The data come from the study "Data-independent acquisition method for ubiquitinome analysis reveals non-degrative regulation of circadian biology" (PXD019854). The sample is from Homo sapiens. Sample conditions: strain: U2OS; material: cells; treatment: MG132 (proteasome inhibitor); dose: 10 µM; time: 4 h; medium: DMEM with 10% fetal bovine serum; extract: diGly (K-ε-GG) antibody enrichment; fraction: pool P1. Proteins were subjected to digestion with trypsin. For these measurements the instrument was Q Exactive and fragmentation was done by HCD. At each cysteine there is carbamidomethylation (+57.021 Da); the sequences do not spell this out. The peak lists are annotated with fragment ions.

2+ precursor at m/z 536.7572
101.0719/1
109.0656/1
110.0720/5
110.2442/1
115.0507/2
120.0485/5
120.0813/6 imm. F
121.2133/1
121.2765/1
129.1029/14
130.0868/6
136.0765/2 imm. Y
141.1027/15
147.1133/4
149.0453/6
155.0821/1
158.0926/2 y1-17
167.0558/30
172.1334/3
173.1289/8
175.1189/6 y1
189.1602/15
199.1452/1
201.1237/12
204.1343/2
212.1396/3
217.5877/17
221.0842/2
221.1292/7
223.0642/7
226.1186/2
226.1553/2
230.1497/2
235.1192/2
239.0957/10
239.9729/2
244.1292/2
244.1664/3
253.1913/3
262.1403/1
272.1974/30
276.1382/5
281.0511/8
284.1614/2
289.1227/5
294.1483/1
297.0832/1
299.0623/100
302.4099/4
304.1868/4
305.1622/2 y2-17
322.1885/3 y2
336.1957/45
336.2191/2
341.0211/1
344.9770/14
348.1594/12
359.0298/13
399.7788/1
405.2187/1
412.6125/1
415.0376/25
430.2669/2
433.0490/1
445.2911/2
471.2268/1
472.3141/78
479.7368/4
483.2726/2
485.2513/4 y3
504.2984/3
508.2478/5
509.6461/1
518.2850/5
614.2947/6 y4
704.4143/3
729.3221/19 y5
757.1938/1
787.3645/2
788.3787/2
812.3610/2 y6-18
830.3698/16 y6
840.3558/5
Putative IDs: {"K[GG]TDEYFR": "90%"}
PTMs: a diglycine remnant of ubiquitin on K1 | Formula: C47H69N13O16 | Calculated mass: 1071.4985 Da | Precursor mass error: +1.2 ppm | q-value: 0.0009 | Precursor neutral mass: 1071.500 Da | Residues the ladder does not order: none